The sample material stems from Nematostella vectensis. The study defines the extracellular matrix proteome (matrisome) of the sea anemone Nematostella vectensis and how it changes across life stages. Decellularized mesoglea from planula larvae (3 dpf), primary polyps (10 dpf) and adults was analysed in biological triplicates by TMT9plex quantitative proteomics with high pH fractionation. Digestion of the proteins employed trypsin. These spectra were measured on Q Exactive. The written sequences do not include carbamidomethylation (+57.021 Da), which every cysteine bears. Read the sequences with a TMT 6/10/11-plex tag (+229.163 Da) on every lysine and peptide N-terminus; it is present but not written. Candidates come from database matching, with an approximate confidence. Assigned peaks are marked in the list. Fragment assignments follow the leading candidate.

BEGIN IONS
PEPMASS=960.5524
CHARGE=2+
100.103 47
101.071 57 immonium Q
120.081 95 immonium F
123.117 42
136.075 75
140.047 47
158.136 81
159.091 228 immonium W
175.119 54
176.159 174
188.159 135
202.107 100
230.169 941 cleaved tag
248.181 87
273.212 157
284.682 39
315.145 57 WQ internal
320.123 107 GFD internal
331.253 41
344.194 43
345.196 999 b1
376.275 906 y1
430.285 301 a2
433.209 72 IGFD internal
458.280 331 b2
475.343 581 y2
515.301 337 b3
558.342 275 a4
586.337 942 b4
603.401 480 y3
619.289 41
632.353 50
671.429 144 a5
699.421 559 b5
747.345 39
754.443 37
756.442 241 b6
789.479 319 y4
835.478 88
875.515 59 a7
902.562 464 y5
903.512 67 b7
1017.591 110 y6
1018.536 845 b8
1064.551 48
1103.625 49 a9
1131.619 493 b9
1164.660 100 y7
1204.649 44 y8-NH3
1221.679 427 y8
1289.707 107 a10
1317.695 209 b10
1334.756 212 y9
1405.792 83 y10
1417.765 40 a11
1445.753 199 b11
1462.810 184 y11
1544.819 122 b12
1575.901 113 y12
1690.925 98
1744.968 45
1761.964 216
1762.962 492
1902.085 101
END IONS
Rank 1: DIGAIGFDLWQVK
Confidence in the match: near certain, 99%
Alternatives: n/a
Mods: only the fixed ones
Precursor mass error: -1.0 ppm
Bond coverage: 12 of 12
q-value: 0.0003
Source protein: Calreticulin (NEMVEDRAFT_v1g61368, A7RK57)
Protein positions: 281-293
Taxon: Nematostella vectensis
Neutral mass: 1919.090 Da
Stretches of unproven order: none